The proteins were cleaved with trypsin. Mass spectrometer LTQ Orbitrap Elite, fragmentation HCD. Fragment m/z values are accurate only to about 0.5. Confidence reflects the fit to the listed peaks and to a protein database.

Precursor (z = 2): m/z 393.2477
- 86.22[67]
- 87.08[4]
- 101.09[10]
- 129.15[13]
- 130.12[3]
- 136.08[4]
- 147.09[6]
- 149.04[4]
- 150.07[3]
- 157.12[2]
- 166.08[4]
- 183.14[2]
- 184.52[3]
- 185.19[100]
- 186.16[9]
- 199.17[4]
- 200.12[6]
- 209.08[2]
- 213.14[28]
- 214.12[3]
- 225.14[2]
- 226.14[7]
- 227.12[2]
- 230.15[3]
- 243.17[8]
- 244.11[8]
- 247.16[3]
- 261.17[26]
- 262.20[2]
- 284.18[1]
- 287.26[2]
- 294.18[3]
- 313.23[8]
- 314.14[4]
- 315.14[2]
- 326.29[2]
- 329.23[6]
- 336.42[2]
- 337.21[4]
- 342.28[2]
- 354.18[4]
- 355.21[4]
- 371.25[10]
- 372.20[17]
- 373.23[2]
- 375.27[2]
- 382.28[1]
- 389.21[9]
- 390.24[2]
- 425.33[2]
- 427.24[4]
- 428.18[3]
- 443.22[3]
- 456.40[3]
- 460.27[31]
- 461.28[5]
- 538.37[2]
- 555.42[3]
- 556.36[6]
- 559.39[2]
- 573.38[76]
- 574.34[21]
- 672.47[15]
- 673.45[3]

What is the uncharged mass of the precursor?
The neutral mass is 784.481 Da, from (m/z − 1.00728) × 2.

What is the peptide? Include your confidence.
LVLAQNK, probability 99%

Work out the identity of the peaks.
129.15 is y_1-H2O, 147.09 is y_1, 185.19 is a_2, 213.14 is b_2, 243.17 is y_2-H2O, 261.17 is y_2, 326.29 is b_3, 371.25 is y_3-H2O, 372.20 is y_3-NH3, 373.23 is y_3-NH3 M+1, 389.21 is y_3, 390.24 is y_3 M+1, 443.22 is y_4-NH3, 460.27 is y_4, 461.28 is y_4 M+1, 556.36 is y_5-NH3, 573.38 is y_5, 574.34 is y_5 M+1, 672.47 is y_6, 673.45 is y_6 M+1

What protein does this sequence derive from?
Peptidase M15B and M15C DD-carboxypeptidase VanY/endolysin (Ccel_1487, B8I214, Ruminiclostridium cellulolyticum), residues 51 to 57.